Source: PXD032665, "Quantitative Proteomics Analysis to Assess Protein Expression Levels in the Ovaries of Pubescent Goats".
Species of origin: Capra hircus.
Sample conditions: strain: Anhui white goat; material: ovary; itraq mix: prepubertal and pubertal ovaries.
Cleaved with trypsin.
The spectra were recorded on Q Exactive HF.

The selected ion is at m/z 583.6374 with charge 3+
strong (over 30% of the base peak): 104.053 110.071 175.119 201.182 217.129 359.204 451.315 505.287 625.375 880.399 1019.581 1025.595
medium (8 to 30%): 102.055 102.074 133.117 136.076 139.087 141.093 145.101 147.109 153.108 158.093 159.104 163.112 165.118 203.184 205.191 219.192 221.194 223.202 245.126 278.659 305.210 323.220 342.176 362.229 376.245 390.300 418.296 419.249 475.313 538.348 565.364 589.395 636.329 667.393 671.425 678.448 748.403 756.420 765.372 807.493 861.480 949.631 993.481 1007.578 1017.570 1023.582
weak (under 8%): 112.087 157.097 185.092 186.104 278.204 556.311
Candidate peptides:
* [iTRAQ8plex]-AEMEDLMSSK[iTRAQ8plex], confident, 99%
Modifications: an iTRAQ 8-plex tag on the N-terminus and an iTRAQ 8-plex tag on K10
Calculated mass: 1747.8946 Da
Matched intensity: 30%
Bond coverage: 9 of 9
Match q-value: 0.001
Stretches of unproven order: none
Peaks accounted for: 451.315 y_1; 538.348 y_2; 625.375 y_3; 756.420 y_4; 376.245 b_1; 505.287 b_2; 636.329 b_3; 765.372 b_4; 880.399 b_5; 993.481 b_6; 102.055 immonium E; 104.053 immonium M; 305.210 tag ion